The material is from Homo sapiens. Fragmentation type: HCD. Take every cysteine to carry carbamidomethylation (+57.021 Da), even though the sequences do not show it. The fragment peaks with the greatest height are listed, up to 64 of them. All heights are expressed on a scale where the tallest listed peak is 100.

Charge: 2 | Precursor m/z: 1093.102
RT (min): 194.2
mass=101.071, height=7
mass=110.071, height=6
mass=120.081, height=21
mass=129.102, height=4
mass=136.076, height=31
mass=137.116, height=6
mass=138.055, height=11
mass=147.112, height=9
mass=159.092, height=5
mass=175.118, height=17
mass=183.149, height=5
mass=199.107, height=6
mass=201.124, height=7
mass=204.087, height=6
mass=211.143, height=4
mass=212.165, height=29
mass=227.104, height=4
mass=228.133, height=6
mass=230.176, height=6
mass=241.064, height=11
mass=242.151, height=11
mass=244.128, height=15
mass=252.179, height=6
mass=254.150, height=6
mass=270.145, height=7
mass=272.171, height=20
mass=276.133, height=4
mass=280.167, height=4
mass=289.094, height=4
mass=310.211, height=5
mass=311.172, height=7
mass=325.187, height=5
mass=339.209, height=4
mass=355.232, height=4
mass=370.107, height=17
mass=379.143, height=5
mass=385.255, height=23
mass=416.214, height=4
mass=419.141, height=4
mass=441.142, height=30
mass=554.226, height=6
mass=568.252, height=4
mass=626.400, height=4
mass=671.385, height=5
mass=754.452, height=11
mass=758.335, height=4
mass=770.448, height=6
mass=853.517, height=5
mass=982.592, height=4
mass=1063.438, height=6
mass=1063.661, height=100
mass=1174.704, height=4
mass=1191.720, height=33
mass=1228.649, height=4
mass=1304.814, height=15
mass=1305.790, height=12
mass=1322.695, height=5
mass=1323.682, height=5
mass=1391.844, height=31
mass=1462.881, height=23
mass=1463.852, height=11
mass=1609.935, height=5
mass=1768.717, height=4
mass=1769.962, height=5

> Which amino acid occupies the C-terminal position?
Arginine, written R.

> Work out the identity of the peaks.
y1 (175.118), y2 (272.171), y3 (385.255), y6 (626.400), y7 (754.452), y8 (853.517), y10 (1063.661), y11 (1191.720), y12 (1304.814), y13 (1391.844), y14 (1462.881), y15 (1609.935), y16 (1769.962), b4 (416.214), y11-17 (1174.704), b3-18 (270.145), int PL-28 (183.149), int SL (201.124), int PL (211.143), int VQ (228.133), int LQ (242.151), int QC (289.094), int PLV (310.211), int AAVL (355.232), int CFA (379.143), imm(Q) (101.071), imm(F) (120.081)

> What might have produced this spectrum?
SSLQCFASLQPLVQAAVLPR - very high, 99%

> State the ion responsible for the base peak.
That peak, m/z 1063.661, is y10: the last 10 residues (PLVQAAVLPR), charge 1+.